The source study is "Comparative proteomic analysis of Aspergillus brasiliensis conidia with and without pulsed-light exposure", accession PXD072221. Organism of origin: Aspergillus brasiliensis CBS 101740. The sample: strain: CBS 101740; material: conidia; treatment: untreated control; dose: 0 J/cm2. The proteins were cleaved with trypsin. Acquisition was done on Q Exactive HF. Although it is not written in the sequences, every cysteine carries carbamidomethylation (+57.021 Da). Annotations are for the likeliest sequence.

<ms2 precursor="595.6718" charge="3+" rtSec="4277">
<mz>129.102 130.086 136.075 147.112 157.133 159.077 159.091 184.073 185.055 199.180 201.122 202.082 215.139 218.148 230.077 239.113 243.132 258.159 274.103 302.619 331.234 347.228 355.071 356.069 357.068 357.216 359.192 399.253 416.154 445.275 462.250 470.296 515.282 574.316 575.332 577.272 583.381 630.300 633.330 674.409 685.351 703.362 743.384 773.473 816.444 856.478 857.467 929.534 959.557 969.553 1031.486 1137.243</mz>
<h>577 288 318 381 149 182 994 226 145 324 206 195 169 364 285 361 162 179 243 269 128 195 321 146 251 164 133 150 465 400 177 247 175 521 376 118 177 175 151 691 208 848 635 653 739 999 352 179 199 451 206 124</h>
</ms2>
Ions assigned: y1 (147.112) | y2 (218.148) | y3 (331.234) | y5 (445.275) | y6 (574.316) | y7 (703.362) | y8 (816.444) | y9 (929.534) | b2 (159.077) | b3 (274.103) | b5 (515.282) | b6 (630.300) | b7 (743.384) | b8 (856.478) | b9 (969.553) | y1-H2O (129.102) | y1-NH3 (130.086) | y2-NH3 (201.122) | y7-H2O (685.351) | internal LE-CO (215.139) | internal LE (243.132) | internal IKDL (470.296)
Peptide: TGDIKDLIILEEGGIAK (99%)
Formula: C79H137N19O27
Theoretical neutral mass: 1783.9931 Da
Error: +0.2 ppm
Bonds covered: 13 of 16
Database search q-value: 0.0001
From protein: Alanine--tRNA ligase (ALA1, A0A1L9UII1)
Location: 789-805
Neutral mass: 1783.994 Da
Stretches of unproven order: T1-G2, I4-K5